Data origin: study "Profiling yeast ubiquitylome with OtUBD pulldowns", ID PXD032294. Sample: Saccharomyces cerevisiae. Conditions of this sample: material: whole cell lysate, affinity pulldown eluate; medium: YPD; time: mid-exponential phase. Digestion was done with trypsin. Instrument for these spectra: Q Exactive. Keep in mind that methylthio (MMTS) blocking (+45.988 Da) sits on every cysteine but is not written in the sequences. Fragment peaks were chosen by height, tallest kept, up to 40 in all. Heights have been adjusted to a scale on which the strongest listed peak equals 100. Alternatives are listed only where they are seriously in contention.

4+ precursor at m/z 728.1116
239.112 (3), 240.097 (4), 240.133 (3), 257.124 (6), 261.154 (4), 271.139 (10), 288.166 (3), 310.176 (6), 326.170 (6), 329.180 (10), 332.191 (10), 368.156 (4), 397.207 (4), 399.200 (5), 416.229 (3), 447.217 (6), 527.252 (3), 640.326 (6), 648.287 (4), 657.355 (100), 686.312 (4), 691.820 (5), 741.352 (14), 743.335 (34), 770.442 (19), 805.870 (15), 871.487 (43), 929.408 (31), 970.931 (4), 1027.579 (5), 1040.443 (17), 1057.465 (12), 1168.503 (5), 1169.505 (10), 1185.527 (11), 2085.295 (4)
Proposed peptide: NANKEESINHSSAVEANSGVTLPLDANK
Certainty: fairly high
Mods: none | Share of listed intensity explained: 58% | Backbone bonds with an ion: 11 of 27 | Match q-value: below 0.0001 | Organism: Saccharomyces cerevisiae | Neutral mass: 2908.417 Da
Annotated peaks: y2 = 261.154; int. PLD = 326.170; y6 2+ = 329.180; y3 = 332.191; int. PLDA = 397.207; y4 = 447.217; y6-NH3 = 640.326; y6 = 657.355; b6 = 686.312; b13 2+ = 691.820; b14 2+ = 741.352; y7 = 770.442; b15 2+ = 805.870; y8 = 871.487; y10 = 1027.579